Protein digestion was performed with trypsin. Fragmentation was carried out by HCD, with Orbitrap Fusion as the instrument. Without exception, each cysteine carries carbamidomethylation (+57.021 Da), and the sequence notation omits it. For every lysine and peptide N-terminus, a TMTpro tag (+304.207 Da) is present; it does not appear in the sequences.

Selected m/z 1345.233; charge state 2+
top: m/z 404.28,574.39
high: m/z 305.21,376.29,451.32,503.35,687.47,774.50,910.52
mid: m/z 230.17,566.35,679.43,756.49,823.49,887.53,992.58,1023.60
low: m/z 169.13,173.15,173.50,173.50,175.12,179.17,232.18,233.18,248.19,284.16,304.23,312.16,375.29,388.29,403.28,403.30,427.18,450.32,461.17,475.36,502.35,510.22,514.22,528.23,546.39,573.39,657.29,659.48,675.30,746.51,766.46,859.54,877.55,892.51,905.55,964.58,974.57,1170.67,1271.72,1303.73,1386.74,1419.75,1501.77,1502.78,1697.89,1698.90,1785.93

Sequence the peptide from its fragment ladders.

Given a precursor m/z of 1345.233 and a charge of 2+, the neutral mass equals 2688.451 Da.

In the y series, reading runs from the C-terminus and begins at water plus a proton (19.018):
y1 451.32: +432.30 = K(+304.21)
y2 566.35: +115.03 = D
y3 679.43: +113.08 = L/I
y4 766.46: +87.03 = S
y5 823.49: +57.03 = G
y6 910.52: +87.03 = S
y7 1023.60: +113.08 = L/I
y8 1170.67: +147.07 = F
y9 1271.72: +101.05 = T
y10 1386.74: +115.02 = D
y11 1501.77: +115.03 = D
y13 1697.89: +196.12 = tentatively P + V, order unknown
From the last y ion up to MH+: 991.57 = residues not identified by this step

Reading the b ions from the N-terminus, with a proton (1.007) as the start:
b1 404.28: +403.27 = V with the terminal +304.21
b2 503.35: +99.07 = V
b3 574.39: +71.04 = A
b4 687.47: +113.08 = L/I
b5 774.50: +87.03 = S
b6 905.55: +131.05 = M
b7 992.58: +87.03 = S
b ion 1303.73: +311.15 = residues not identified by this step

That gives VVALSMS<196.12>DDTFLSGSLDK; these steps do not settle the rest. L is written for L/I.

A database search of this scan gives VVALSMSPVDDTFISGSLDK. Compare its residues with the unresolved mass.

PV accounts for the 196.12 gap (calc. 196.121).
The peptide's calculated mass is 2688.454 Da.

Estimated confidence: 99%
Peak annotations:
m/z 451.32: y1
m/z 566.35: y2
m/z 679.43: y3
m/z 766.46: y4
m/z 823.49: y5
m/z 910.52: y6
m/z 1023.60: y7
m/z 1170.67: y8
m/z 1271.72: y9
m/z 1386.74: y10
m/z 1501.77: y11
m/z 1697.89: y13
m/z 404.28: b1
m/z 503.35: b2
m/z 574.39: b3
m/z 687.47: b4
m/z 774.50: b5
m/z 905.55: b6
m/z 992.58: b7
m/z 1303.73: b10
m/z 892.51: y6-H2O
m/z 756.49: b5-H2O
m/z 887.53: b6-H2O
m/z 974.57: b7-H2O
m/z 376.29: a1
m/z 475.36: a2
m/z 546.39: a3
m/z 659.48: a4
m/z 746.51: a5
m/z 877.55: a6
m/z 964.58: a7
m/z 284.16: int SPV
m/z 312.16: int PVD
m/z 427.18: int PVDD
m/z 528.23: int PVDDT
m/z 675.30: int PVDDTF
m/z 305.21: whole tag
m/z 1502.78: y11 isotope
m/z 1698.90: y13 isotope